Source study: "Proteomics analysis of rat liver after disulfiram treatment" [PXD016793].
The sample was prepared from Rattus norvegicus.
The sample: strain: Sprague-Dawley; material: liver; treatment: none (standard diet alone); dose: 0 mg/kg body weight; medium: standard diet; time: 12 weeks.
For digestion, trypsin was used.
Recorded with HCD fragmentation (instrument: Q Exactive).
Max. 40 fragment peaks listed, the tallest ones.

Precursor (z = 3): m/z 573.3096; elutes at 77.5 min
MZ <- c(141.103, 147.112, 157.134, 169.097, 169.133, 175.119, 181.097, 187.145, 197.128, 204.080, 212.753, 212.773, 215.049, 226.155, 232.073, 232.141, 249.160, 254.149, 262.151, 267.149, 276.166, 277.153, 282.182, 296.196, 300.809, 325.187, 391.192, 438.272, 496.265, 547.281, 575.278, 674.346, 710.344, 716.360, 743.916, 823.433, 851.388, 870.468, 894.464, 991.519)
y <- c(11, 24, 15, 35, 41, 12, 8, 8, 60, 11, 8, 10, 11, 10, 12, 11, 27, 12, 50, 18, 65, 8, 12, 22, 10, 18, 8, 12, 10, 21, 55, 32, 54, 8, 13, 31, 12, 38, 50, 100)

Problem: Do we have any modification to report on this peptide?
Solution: No modification to report.

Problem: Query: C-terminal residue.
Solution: R (arginine).

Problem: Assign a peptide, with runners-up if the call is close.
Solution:
1. LQEEKVPAIYGVDTR | 99%

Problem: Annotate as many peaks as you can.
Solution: 175.119: y1 | 276.166: y2 | 282.182: PAI internal | 391.192: y3 | 496.265: y9++ | 547.281: y5 | 710.344: y6 | 823.433: y7 | 894.464: y8 | 991.519: y9

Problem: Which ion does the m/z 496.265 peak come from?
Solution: You are looking at y9++ at m/z 496.265, which corresponds to the last 9 residues (PAIYGVDTR), charge 2+.

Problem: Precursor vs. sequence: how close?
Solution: The theoretical m/z is 573.3088, which gives an error of +1.3 ppm.